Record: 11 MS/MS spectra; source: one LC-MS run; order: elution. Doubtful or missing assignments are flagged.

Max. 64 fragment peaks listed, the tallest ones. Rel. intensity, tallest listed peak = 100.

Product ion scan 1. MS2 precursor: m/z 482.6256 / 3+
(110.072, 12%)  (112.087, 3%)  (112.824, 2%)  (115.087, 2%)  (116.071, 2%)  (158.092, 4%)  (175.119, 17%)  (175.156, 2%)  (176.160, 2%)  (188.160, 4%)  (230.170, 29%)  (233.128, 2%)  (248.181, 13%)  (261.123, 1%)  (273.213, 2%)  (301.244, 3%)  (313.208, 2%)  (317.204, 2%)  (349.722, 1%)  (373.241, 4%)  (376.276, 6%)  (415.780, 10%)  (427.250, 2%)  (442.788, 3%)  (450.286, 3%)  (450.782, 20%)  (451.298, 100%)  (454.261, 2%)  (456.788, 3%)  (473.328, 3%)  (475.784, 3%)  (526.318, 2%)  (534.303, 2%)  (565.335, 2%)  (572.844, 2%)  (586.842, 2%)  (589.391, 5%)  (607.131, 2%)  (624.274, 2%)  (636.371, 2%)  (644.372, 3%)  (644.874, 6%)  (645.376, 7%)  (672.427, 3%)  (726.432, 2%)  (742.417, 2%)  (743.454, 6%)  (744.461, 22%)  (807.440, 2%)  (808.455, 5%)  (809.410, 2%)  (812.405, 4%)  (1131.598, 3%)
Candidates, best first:
1) [+229.1629]-SHTK[+229.1629]PYVR: 70%
Neutral mass: 1444.855 Da
Assigned peaks:
175.119  y1 +R
534.303  y4 +PYV
565.335  y7 2+ +HTK[+229.1629]
317.204  b1 +[+229.1629]-S
454.261  b2 +H
456.788  b4 2+ +TK[+229.1629]
586.842  b6 2+ +PY
636.371  b7 2+ +V
158.092  y1-NH3
110.072  Imm-H
112.087  Imm-R-NH3
230.170  cleaved tag

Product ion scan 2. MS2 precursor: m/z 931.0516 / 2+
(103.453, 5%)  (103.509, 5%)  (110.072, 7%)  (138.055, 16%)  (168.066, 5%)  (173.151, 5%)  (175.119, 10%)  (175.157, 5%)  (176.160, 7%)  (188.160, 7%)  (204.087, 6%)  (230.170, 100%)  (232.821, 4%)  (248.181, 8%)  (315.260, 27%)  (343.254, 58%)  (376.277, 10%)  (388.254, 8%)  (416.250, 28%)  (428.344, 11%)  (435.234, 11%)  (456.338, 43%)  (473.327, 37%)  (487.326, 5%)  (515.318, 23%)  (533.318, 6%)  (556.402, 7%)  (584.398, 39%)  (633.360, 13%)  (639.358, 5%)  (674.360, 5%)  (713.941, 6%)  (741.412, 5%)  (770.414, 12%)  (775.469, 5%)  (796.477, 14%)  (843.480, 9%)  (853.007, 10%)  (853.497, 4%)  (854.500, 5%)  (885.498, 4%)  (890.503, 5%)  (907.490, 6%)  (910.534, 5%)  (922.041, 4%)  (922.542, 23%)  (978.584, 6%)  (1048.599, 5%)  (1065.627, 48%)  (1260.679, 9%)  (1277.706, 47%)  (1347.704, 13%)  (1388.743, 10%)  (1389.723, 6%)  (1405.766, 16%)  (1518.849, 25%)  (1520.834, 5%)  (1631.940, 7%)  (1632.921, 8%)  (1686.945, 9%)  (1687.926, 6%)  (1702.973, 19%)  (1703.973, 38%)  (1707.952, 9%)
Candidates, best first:
1) [+229.1629]-LIQPDSSVK[+229.1629]PYR: 99%
Neutral mass: 1860.089 Da
Peptide ends: one end was not made by the enzyme
Assigned peaks:
175.119  y1 +R
435.234  y3 +PY
1065.627  y7
533.318  y7 2+
1277.706  y9 +PD
639.358  y9 2+
1405.766  y10 +Q
1518.849  y11 +I
343.254  b1 +[+229.1629]-L
456.338  b2 +I
584.398  b3 +Q
796.477  b5 +PD
713.941  b9 2+
775.469  y4-NH3
1048.599  y7-NH3
1260.679  y9-NH3
1388.743  y10-NH3
315.260  a1
428.344  a2
556.402  a3
922.041  prec-H2O 2+
922.542  prec-NH3 2+
843.480  internal-PDSSVK[+229.1629]
230.170  cleaved tag

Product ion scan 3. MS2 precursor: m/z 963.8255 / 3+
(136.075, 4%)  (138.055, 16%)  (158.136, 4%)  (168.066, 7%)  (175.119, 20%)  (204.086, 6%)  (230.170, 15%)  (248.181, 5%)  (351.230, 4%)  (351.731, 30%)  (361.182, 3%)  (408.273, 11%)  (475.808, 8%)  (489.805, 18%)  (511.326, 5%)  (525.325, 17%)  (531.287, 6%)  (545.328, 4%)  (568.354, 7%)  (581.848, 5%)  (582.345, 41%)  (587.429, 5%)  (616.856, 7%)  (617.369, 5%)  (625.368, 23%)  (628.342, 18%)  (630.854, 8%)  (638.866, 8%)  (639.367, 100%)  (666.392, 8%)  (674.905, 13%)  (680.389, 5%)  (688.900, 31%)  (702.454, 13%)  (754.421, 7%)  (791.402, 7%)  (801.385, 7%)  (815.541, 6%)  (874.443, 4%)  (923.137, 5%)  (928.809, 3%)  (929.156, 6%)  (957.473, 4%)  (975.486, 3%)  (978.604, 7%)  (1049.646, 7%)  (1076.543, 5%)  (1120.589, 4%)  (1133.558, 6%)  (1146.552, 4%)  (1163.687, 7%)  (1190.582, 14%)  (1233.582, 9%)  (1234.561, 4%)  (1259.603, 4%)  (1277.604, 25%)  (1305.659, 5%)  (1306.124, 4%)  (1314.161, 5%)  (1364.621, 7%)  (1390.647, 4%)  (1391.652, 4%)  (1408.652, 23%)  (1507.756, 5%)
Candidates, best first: unidentified
Neutral mass: 2888.455 Da

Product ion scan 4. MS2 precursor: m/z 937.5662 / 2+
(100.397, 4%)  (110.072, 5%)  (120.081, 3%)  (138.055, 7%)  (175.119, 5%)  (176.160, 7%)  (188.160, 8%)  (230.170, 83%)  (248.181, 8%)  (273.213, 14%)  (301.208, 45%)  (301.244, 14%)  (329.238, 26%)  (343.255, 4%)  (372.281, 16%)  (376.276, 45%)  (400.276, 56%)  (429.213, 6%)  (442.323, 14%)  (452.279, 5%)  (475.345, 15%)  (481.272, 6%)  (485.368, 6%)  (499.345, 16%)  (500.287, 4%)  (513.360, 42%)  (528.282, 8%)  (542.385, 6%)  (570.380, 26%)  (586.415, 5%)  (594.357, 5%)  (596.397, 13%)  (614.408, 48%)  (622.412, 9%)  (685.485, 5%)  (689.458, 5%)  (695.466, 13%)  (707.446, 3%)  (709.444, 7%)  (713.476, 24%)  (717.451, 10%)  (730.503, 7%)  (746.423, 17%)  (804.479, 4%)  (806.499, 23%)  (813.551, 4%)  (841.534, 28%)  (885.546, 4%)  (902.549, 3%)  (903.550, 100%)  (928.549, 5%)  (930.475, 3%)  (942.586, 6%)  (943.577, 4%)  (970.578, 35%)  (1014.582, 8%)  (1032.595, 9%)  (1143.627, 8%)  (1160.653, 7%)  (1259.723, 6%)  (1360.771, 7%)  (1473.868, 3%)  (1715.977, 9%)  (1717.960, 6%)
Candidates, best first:
1) [+229.1629]-AVLTVQEPPSFVK[+229.1629] at M+1: 99%
Neutral mass: 1873.118 Da (M+1 peak)
Assigned peaks:
376.276  y1 +K[+229.1629]
475.345  y2 +V
622.412  y3 +F
709.444  y4 +S
806.499  y5 +P
903.550  y6 +P
452.279  y6 2+
1032.595  y7 +E
1160.653  y8 +Q
1259.723  y9 +V
1360.771  y10 +T
301.208  b1 +[+229.1629]-A
400.276  b2 +V
513.360  b3 +L
614.408  b4 +T
713.476  b5 +V
841.534  b6 +Q
970.578  b7 +E
885.546  y6-H2O
1014.582  y7-H2O
1143.627  y8-NH3
596.397  b4-H2O
695.466  b5-H2O
273.213  a1
372.281  a2
485.368  a3
586.415  a4
685.485  a5
942.586  a7
928.549  prec-NH3 2+
429.213  internal-PPSF
528.282  internal-PPSFV
120.081  Imm-F
230.170  cleaved tag

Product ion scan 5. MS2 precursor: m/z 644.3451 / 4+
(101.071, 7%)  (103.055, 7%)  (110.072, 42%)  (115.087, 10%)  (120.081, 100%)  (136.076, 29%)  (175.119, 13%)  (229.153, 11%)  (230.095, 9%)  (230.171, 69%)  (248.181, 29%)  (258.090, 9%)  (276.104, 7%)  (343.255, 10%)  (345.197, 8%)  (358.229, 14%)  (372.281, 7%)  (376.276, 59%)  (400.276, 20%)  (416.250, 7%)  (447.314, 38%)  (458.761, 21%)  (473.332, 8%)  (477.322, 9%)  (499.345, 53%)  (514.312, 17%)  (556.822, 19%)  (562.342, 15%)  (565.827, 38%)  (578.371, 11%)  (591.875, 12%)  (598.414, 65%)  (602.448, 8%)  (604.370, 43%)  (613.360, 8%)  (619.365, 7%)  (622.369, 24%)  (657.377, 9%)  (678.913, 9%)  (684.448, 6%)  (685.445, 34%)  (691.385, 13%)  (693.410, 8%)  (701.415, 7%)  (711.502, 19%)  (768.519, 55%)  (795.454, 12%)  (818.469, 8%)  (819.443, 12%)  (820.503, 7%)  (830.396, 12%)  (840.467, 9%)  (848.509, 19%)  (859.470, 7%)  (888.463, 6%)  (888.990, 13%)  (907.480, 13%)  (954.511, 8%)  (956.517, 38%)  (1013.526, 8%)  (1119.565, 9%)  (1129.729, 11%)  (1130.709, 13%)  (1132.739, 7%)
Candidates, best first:
1) [+229.1629]-GLVVLGFPC[+57.0215]NQFGHQEN[+0.9840]AK[+229.1629]: 99%
Neutral mass: 2573.351 Da
Assigned peaks:
376.276  y1 +K[+229.1629]
447.314  y2 +A
562.342  y3 +N[+0.9840]
691.385  y4 +E
819.443  y5 +Q
1013.526  y7 +GH
830.396  y12 2+
400.276  b2 +[+229.1629]-GL
499.345  b3 +V
598.414  b4 +V
711.502  b5 +L
768.519  b6 +G
372.281  a2
230.095  internal-PC[+57.0215]-CO
258.090  internal-PC[+57.0215]
101.071  Imm-Q
110.072  Imm-H
120.081  Imm-F
230.171  cleaved tag

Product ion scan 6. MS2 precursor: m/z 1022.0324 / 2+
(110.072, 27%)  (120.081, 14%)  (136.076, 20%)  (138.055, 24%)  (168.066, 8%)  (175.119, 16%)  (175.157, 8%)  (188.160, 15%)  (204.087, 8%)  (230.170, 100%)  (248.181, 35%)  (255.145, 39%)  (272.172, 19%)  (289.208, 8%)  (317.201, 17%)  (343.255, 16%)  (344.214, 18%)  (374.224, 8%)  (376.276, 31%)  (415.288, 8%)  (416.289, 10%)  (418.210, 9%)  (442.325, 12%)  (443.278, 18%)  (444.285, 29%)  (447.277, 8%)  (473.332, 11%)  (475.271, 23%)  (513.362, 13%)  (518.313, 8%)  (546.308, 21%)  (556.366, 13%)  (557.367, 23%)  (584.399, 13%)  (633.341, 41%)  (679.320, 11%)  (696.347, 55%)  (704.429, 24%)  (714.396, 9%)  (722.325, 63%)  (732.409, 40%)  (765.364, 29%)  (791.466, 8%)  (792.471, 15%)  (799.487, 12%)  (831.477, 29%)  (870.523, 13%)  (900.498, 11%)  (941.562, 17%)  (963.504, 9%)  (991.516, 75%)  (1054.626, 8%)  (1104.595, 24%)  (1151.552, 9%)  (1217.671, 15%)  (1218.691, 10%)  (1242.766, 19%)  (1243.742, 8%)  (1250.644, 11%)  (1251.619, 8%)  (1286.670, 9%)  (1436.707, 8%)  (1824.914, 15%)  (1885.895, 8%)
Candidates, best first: no peptide assigned
Neutral mass: 2042.050 Da

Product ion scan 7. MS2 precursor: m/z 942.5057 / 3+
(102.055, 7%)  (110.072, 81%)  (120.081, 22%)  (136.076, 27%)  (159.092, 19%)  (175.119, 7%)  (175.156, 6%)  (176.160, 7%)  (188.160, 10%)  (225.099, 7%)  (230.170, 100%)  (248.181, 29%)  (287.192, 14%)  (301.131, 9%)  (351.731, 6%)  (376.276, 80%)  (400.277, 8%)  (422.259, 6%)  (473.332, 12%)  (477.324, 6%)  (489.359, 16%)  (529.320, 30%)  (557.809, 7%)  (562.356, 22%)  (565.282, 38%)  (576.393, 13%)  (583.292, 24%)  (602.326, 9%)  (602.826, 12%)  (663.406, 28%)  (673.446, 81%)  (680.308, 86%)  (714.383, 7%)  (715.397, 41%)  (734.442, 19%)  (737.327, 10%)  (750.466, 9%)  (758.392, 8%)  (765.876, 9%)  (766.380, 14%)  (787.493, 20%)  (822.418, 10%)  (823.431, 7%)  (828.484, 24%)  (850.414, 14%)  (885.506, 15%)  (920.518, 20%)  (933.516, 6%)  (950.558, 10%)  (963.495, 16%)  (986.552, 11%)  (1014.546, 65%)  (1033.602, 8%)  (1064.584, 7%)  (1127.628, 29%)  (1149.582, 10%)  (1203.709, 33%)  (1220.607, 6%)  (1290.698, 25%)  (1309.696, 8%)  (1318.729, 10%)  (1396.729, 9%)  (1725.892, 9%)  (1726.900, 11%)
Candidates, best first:
1) [+229.1629]-GLEWIGEIYHSGSTNYNPSLK[+229.1629] at M+2: 90%
Neutral mass: 2824.495 Da (M+2 peak)
Assigned peaks:
376.276  y1 +K[+229.1629]
489.359  y2 +L
576.393  y3 +S
673.446  y4 +P
787.493  y5 +N
950.558  y6 +Y
1064.584  y7 +N
1309.696  y10 +GST
1396.729  y11 +S
287.192  b1 +[+229.1629]-G
400.277  b2 +L
529.320  b3 +E
715.397  b4 +W
828.484  b5 +I
885.506  b6 +G
1014.546  b7 +E
1127.628  b8 +I
1290.698  b9 +Y
714.383  b10 2+ +H
933.516  y6-NH3
758.392  y12-H2O 2+
986.552  a7
225.099  internal-HS
301.131  internal-YH
102.055  Imm-E
110.072  Imm-H
136.076  Imm-Y
159.092  Imm-W
230.170  cleaved tag

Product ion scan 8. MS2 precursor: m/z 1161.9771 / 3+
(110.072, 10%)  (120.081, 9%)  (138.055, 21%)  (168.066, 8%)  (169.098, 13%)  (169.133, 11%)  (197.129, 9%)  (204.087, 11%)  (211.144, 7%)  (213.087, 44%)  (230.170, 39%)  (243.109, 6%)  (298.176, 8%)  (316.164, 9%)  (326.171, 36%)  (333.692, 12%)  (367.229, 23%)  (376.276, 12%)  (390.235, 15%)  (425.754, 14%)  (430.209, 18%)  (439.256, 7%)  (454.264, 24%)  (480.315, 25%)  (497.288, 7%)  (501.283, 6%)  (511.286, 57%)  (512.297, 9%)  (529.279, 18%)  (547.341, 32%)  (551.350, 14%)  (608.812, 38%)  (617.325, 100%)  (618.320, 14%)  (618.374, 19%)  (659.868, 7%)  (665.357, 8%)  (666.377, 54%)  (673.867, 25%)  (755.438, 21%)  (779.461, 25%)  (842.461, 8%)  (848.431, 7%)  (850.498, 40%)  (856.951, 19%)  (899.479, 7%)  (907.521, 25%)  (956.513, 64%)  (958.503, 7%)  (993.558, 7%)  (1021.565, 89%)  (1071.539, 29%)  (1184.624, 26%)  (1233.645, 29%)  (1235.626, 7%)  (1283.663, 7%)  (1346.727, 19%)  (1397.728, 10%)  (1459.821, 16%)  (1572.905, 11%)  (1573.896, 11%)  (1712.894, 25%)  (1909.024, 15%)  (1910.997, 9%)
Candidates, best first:
1) [+229.1629]-HIAQLAGNSDLILPVPAFNVIN[+0.9840]GGSHAGNK[+229.1629]: 99%
Neutral mass: 3482.909 Da
Assigned peaks:
376.276  y1 +K[+229.1629]
547.341  y3 +GN
618.374  y4 +A
755.438  y5 +H
842.461  y6 +S
956.513  y8 +GG
1071.539  y9 +N[+0.9840]
1184.624  y10 +I
1397.728  y12 +NV
1712.894  y15 +PAF
856.951  y15 2+
1909.024  y17 +PV
1346.727  y25 2+
367.229  b1 +[+229.1629]-H
480.315  b2 +I
551.350  b3 +A
848.431  y15-NH3 2+
666.377  b11-H2O 2+
779.461  b13-H2O 2+
243.109  internal-AGN
316.164  internal-PAF
430.209  internal-PAFN
529.279  internal-PAFNV
110.072  Imm-H
120.081  Imm-F
230.170  cleaved tag

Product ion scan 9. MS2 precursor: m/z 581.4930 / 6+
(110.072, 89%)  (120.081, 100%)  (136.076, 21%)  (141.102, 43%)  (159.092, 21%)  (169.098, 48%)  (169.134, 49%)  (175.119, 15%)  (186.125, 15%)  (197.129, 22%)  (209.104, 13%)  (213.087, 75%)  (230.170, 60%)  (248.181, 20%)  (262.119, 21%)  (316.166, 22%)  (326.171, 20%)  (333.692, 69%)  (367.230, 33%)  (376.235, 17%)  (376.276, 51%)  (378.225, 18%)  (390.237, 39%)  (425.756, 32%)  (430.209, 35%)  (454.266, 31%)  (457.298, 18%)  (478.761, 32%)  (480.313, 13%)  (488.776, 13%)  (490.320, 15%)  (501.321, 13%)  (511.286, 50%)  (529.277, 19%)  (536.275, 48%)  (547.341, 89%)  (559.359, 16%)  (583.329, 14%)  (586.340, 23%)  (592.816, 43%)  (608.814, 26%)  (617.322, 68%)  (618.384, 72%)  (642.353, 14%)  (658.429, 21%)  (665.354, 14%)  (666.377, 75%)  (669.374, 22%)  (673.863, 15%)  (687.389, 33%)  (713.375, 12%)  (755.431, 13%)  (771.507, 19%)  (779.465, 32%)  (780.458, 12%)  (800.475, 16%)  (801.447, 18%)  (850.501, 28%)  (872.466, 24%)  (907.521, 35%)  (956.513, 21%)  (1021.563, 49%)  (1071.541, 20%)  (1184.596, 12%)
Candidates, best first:
1) [+229.1629]-HIAQLAGNSDLILPVPAFNVIN[+0.9840]GGSHAGNK[+229.1629]: 90%
Neutral mass: 3482.914 Da
Assigned peaks:
376.276  y1 +K[+229.1629]
490.320  y2 +N
547.341  y3 +G
618.384  y4 +A
755.431  y5 +H
378.225  y5 2+
956.513  y8 +GGS
478.761  y8 2+
1071.541  y9 +N[+0.9840]
536.275  y9 2+
592.816  y10 2+ +I
642.353  y11 2+ +V
367.230  b1 +[+229.1629]-H
480.313  b2 +I
316.166  internal-PAF
430.209  internal-PAFN
529.277  internal-PAFNV
110.072  Imm-H
120.081  Imm-F
230.170  cleaved tag

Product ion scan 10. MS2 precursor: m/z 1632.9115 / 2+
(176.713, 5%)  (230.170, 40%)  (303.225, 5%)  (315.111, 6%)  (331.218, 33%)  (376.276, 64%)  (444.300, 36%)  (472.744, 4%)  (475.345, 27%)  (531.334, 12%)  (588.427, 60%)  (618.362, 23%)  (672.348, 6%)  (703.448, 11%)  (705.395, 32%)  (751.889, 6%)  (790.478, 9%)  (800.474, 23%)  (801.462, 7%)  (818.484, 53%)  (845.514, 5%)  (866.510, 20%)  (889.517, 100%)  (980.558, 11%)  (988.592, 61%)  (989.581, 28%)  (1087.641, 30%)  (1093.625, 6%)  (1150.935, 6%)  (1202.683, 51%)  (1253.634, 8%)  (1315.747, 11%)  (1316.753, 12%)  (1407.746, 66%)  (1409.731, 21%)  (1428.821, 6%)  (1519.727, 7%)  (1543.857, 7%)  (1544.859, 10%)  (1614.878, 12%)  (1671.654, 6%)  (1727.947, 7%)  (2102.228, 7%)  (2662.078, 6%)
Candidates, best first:
1) [+229.1629]-TISSSLAVVDLIDAIQPGC[+57.0215]INYDLVK[+229.1629] at M+2: 98%
Neutral mass: 3263.808 Da (M+2 peak)
Assigned peaks:
376.276  y1 +K[+229.1629]
475.345  y2 +V
588.427  y3 +L
703.448  y4 +D
866.510  y5 +Y
980.558  y6 +N
1093.625  y7 +I
1407.746  y10 +PGC[+57.0215]
331.218  b1 +[+229.1629]-T
444.300  b2 +I
531.334  b3 +S
618.362  b4 +S
705.395  b5 +S
818.484  b6 +L
889.517  b7 +A
988.592  b8 +V
1087.641  b9 +V
1202.683  b10 +D
1315.747  b11 +L
1543.857  b13 +ID
800.474  b6-H2O
303.225  a1
315.111  internal-PGC[+57.0215]
230.170  cleaved tag
1316.753  b11 13C
1544.859  b13 13C

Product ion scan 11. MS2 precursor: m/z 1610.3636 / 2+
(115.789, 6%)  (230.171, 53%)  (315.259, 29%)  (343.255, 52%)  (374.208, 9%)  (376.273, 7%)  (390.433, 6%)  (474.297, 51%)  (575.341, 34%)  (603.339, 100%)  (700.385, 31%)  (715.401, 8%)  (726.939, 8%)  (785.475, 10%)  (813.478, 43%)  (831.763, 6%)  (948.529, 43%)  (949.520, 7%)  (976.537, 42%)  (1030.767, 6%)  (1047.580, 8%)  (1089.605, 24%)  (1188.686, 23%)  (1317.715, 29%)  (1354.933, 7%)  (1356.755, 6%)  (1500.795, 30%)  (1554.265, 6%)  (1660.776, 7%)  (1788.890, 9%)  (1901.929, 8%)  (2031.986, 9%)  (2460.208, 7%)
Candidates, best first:
1) [+229.1629]-LMEPIYLVEIQC[+57.0215]PEQVVGGIYGVLNR at M+1: 99%
Neutral mass: 3218.713 Da (M+1 peak)
Assigned peaks:
948.529  y9
1047.580  y10 +V
1500.795  y14
1788.890  y16 +QC[+57.0215]
343.255  b1 +[+229.1629]-L
474.297  b2 +M
603.339  b3 +E
700.385  b4 +P
813.478  b5 +I
976.537  b6 +Y
1089.605  b7 +L
1188.686  b8 +V
1317.715  b9 +E
315.259  a1
575.341  a3
785.475  a5
374.208  internal-PIY
715.401  internal-PIYLVE
230.171  cleaved tag

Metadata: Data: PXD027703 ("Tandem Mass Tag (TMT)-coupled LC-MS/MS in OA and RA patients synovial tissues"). The sample material stems from Homo sapiens. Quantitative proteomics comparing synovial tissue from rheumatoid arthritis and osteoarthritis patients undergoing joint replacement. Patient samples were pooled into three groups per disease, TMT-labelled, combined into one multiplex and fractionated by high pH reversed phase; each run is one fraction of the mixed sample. The sample: run type: fraction series; material: synovial tissue; mixed groups: rheumatoid arthritis pools and osteoarthritis pools; extract: high pH reversed-phase peptide fraction. Proteolytic enzyme: trypsin. Which instrument and fragmentation? Q Exactive and HCD.